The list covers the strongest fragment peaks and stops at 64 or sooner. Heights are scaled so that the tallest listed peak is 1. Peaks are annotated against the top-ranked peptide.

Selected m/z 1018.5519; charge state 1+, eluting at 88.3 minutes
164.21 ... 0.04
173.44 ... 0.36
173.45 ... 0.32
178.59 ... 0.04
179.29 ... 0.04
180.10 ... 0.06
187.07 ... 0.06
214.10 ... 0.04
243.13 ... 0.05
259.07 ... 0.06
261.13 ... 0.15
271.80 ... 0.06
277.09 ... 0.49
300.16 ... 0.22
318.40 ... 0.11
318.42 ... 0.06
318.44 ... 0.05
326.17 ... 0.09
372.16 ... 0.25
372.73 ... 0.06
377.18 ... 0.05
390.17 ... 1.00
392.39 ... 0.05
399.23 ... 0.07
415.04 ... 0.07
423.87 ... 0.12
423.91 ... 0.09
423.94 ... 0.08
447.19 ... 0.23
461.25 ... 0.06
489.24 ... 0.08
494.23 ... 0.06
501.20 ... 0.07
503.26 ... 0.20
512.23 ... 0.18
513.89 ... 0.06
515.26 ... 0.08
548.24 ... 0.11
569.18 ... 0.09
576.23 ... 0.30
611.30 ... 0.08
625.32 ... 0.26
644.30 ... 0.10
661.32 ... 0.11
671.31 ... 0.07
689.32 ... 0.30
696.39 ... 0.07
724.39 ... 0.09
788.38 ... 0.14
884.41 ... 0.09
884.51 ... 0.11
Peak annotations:
187.07	b2
300.16	b3
447.19	b4
512.23	b5-CH4SO
548.24	a5
576.23	b5
625.32	b6-CH4SO
661.32	a6
671.31	b6-H2O
689.32	b6
724.39	b7-CH4SO
788.38	b7
ID: GEIM(ox)ELVLV
Match probability: 0.99
Alternative assignments: none
Modified residues: oxidation on M4; Precursor error: +2.9 ppm; Share of listed intensity explained: 29%; Precursor neutral mass: 1017.545 Da; Residues whose order the peaks leave open: G1-E2, L8-V9

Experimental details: Biological source: Homo sapiens. Which protease was used? None; the peptides were measured undigested. Acquisition instrument: Orbitrap Fusion.